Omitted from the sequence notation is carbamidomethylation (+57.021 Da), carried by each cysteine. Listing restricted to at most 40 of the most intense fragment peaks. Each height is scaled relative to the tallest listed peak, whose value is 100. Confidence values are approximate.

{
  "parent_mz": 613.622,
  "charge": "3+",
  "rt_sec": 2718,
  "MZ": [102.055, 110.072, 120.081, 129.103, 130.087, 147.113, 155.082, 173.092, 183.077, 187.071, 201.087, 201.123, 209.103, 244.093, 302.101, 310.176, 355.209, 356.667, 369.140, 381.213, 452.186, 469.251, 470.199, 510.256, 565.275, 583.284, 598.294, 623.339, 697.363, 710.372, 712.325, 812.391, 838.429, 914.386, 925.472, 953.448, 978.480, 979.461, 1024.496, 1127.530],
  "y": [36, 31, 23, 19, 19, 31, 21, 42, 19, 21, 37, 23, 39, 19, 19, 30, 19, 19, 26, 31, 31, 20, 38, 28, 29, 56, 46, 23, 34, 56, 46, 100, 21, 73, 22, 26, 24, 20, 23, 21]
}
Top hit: HASSSLESDIDVENHAK, confident
Modifications: none | Chemical formula: C75H119N23O31 | Calculated monoisotopic mass: 1837.8442 Da | Intensity explained: 61% | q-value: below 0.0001 | Precursor neutral mass: 1837.844 Da
Ion assignments: 102.055: Imm-E, 110.072: Imm-H, 129.103: y1-H2O, 130.087: y1-NH3, 147.113: y1, 201.123: y2-NH3, 209.103: b2, 244.093: internal-EN, 355.209: y3, 356.667: b7^2, 452.186: b5-H2O, 469.251: y4, 470.199: b5, 565.275: b6-H2O, 583.284: b6, 598.294: y5, 697.363: y6, 712.325: b7, 812.391: y7, 914.386: b9, 925.472: y8, 1127.530: y10
Probably co-isolated: EAADQSLEAYK, 2+, precursor 612.79. Ions: 201.087: b2, 310.176: y2, 381.213: y3, 510.256: y4, 623.339: y5, 710.372: y6, 838.429: y7, 1024.496: y9

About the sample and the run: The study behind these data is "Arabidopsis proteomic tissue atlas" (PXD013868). Sample from Arabidopsis thaliana. The sample was digested using trypsin. Acquisition: HCD on Q Exactive HF.